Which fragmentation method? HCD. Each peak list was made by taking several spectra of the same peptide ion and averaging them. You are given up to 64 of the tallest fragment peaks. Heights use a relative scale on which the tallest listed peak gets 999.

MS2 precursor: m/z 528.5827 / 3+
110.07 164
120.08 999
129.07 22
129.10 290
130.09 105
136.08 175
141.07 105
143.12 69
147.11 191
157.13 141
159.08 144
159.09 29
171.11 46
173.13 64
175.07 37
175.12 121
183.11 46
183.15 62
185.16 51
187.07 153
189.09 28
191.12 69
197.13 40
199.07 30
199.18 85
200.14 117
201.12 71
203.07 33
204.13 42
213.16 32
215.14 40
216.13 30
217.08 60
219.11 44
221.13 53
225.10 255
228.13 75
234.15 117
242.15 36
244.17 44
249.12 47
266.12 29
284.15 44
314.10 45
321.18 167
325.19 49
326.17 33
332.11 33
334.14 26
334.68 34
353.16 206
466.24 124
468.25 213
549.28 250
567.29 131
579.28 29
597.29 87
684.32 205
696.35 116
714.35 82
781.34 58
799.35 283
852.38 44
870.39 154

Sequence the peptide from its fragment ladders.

The precursor m/z of 528.5827 at charge 3+ translates to a neutral mass of 1582.726 Da.

For the y series, read from the C-terminus and start from water plus a proton (19.018):
y1 147.11: +128.09 = K
y2 234.15: +87.04 = S
y3 321.18: +87.03 = S
y4 468.25: +147.07 = F
y5 597.29: +129.04 = E
y6 684.32: +87.03 = S
y7 799.35: +115.03 = D
y8 870.39: +71.04 = A
Last y ion to MH+: 713.34 = an unassigned stretch

b fragments, read from the N-terminus, starting with one proton (1.007):
b2 225.10: +224.09 = a gap that may be H + S (this step gives no order)
b3 353.16: +128.06 = Q
b4 466.24: +113.08 = L/I
b5 567.29: +101.05 = T
b6 714.35: +147.06 = F

These steps get as far as [224.09]QLTFADSEFSSK, leaving the gaps open. L is written for L/I.

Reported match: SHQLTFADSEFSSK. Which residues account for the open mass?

Gap 224.09 -> SH (224.091)
The whole peptide comes to 1582.726 Da, against 1582.726 measured.

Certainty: 0.99
Matched peaks:
147.11: y1
234.15: y2
321.18: y3
468.25: y4
597.29: y5
684.32: y6
799.35: y7
870.39: y8
225.10: b2
353.16: b3
466.24: b4
567.29: b5
284.15: b5++
714.35: b6
129.10: y1-H2O
130.09: y1-NH3
216.13: y2-H2O
579.28: y5-H2O
781.34: y7-H2O
852.38: y8-H2O
549.28: b5-H2O
696.35: b6-H2O
159.08: int. AD-CO
175.07: int. SS
187.07: int. AD
189.09: int. SE-CO
191.12: int. FA-CO
197.13: int. LT-H2O
199.07: int. SE-H2O
203.07: int. DS
215.14: int. LT
217.08: int. SE
219.11: int. FA
221.13: int. TF-CO
242.15: int. QL
249.12: int. TF
266.12: int. HQ
314.10: int. DSE-H2O
332.11: int. DSE
334.14: int. FAD
110.07: immonium H
120.08: immonium F